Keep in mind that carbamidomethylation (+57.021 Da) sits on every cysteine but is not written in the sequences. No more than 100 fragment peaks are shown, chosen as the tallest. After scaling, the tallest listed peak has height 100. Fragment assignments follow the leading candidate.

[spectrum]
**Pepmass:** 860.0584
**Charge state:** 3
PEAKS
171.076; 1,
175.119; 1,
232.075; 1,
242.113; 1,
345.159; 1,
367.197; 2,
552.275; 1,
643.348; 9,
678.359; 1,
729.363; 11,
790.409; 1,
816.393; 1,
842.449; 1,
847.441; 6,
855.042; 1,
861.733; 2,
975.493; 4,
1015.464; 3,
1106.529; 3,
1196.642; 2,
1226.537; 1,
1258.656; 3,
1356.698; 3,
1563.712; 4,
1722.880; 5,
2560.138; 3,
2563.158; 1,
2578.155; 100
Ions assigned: 175.119 (y1) | 1106.529 (y9) | 1563.712 (y13) | 232.075 (b2) | 345.159 (b3) | 2578.155 (precursor)
Assignment: ACLISLGYDVENDRQGEAEFNR plus a sodium ion in place of a proton (+21.982 Da), site not determined
Confidence: 40%
Alternative assignments: none
Observed mass: 2577.153 Da

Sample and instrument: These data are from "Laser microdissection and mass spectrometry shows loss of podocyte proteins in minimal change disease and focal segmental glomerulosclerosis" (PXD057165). Sample: Homo sapiens. The peptides come from proteins digested with trypsin. Recorded on Q Exactive.